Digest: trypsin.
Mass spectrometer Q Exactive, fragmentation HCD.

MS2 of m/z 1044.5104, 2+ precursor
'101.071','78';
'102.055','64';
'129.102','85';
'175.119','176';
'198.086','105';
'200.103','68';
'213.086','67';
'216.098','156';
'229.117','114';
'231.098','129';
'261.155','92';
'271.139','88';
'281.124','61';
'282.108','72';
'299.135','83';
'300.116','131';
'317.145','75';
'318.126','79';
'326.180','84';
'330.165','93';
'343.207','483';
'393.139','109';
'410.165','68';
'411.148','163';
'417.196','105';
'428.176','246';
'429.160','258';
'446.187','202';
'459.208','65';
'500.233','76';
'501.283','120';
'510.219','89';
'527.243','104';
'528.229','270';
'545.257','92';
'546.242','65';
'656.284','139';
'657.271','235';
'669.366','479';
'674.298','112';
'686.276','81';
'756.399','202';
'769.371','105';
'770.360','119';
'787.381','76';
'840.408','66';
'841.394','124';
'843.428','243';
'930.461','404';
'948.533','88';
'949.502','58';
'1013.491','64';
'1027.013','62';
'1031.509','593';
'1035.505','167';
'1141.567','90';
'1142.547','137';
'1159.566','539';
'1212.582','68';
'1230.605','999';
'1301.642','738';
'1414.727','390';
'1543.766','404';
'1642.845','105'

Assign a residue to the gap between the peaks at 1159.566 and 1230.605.
It works out to 71.039, which fits alanine (A) (residue mass 71.037).

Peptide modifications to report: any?
Nope.

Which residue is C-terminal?
R, that is, arginine.

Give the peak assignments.
a1: 101.071
Imm-E: 102.055
y1: 175.119
b2-H2O: 198.086
AQ internal: 200.103
TE-H2O internal: 213.086
b2: 216.098
EV internal: 229.117
TE internal: 231.098
AAQ internal: 271.139
b3-H2O: 299.135
b3-NH3: 300.116
b3: 317.145
y3-NH3: 326.180
TEV internal: 330.165
y3: 343.207
STEV internal: 417.196
b4-H2O: 428.176
b4-NH3: 429.160
b4: 446.187
TEVE internal: 459.208
b5-H2O: 527.243
b5-NH3: 528.229
b5: 545.257
b6-H2O: 656.284
b6-NH3: 657.271
y7: 669.366
b6: 674.298
y8: 756.399
b7-H2O: 769.371
b7-NH3: 770.360
b7: 787.381
b8-H2O: 840.408
b8-NH3: 841.394
y9: 843.428
y10: 930.461
y11-H2O: 1013.491
y11: 1031.509
precursor-H2O++: 1035.505
y12-H2O: 1141.567
y12-NH3: 1142.547
y12: 1159.566
y13: 1230.605
y14: 1301.642
y15: 1414.727
y16: 1543.766
y17: 1642.845

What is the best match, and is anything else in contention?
{"QSTEVELAAQTSSSPAGTPAR": 0.99}

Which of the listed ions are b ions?
b2, b3, b4, b5, b6 and b7.

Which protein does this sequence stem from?
MIP15309p (kuk-RB, D3DML4), residues 366 to 386 (not unique: other genes encoding it, 1).